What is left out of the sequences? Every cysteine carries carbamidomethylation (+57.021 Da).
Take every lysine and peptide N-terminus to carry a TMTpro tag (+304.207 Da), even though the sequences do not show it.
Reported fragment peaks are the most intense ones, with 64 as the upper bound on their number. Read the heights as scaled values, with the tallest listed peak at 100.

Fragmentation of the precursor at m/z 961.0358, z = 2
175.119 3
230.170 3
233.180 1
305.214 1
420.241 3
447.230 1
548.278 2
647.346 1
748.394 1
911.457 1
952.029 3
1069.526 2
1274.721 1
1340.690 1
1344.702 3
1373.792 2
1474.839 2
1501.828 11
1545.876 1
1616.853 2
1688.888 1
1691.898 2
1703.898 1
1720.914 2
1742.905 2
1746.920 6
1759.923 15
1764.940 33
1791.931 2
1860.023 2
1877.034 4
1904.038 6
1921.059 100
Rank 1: DKGTYTVTASNR
Match probability: 0.99
Modified residues: only the fixed ones; Molecular formula: C70[13C]14H139N19[15N]4O27; Calculated mass: 1920.0562 Da; Error: +0.4 ppm; Matched intensity: 60%; Backbone bonds with an ion: 9 of 11; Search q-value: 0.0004; Protein's organism: Python bivittatus; Order not shown by the fragments: G3-T4, S10-N11
Fragment annotation:
| m/z | ion |
|---|---|
| 175.119 | y1 |
| 305.214 | intact tag |
| 420.241 | b1 |
| 447.230 | y4 |
| 548.278 | y5 |
| 647.346 | y6 |
| 748.394 | y7 |
| 911.457 | y8 |
| 952.029 | p-H2O++ |
| 1069.526 | y10 |
| 1274.721 | b6 |
| 1373.792 | b7 |
| 1474.839 | b8 |
| 1501.828 | y11 |
| 1545.876 | b9 |
| 1921.059 | p |

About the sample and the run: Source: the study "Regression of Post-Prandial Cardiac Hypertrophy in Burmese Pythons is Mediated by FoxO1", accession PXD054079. The sample derives from Python bivittatus. Experimental condition: material: heart ventricle tissue; mixed: pooled feeding timepoints (TMT multiplex). Cleavage enzyme: trypsin. Acquisition was done on Q Exactive HF-X. Note that fragments of known charge are reported as if singly charged.